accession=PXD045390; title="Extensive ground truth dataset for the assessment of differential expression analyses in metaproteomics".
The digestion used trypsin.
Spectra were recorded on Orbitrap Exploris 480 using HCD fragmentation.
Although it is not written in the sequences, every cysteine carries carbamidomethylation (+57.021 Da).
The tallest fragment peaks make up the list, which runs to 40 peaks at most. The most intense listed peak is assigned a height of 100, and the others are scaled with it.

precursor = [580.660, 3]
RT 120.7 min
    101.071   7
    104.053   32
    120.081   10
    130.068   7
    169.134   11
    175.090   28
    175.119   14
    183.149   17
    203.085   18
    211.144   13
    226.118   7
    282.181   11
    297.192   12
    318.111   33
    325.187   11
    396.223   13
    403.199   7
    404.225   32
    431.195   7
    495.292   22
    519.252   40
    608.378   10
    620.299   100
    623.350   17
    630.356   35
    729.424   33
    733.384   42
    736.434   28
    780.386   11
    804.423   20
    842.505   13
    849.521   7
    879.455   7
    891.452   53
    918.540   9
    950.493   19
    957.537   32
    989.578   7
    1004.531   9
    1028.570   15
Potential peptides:
1. AGPVAVQLLSAITDSAAR	0.99
Chemical formula: C75H130N22O25; Theoretical neutral mass: 1738.9577 Da; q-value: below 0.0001; Neutral mass: 1738.958 Da; Order not shown by the fragments: A1-P3, S15-A17
Fragment ions: 101.071 a2; 175.119 y1; 226.118 b3; 297.192 a4; 325.187 b4; 396.223 b5; 404.225 y4; 495.292 b6; 519.252 y5; 608.378 internal PVAVQL; 620.299 y6; 623.350 b7; 733.384 y7; 736.434 b8; 804.423 y8; 849.521 b9; 891.452 y9; 918.540 b10-H2O; 989.578 b11-H2O; 1004.531 y10